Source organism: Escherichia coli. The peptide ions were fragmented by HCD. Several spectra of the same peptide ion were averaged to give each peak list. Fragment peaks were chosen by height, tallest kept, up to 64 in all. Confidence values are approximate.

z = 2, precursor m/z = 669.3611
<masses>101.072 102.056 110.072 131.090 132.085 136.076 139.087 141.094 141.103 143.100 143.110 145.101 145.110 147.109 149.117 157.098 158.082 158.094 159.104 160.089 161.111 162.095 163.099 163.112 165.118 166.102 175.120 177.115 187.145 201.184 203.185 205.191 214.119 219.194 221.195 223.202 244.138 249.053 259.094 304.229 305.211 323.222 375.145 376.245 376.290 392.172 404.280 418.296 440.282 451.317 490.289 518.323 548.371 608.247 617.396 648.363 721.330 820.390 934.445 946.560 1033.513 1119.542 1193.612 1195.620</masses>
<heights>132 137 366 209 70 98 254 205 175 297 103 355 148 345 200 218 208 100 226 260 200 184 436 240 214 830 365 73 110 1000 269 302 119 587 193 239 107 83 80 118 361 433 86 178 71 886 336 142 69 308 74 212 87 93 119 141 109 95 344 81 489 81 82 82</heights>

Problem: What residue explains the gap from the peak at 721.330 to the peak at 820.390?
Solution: That is a gap of 99.060, so it matches valine (V) (residue mass 99.068).

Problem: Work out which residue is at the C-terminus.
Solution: The residue is arginine (R).

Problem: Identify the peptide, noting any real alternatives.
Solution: [+304.2054]-VNVITDGC[+57.0215]R
Est. probability: 99%

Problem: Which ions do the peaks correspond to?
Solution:
392.172,y3
175.120,y1
305.211,intact tag
934.445,y8
404.280,b1
518.323,b2
617.396,b3
721.330,y6
158.094,y1-NH3
820.390,y7
608.247,y5
375.145,y3-NH3
946.560,b6
376.290,a1

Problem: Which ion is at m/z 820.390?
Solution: Peak m/z 820.390 -> y7: the last 7 residues (VITDGCR), charge 1+.

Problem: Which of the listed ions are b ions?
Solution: b1, b2, b3 and b6.

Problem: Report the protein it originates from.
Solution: Nicotinamidase (pncA, P21369), residues 171 to 179.

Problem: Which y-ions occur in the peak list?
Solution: y1, y3, y5, y6, y7 and y8.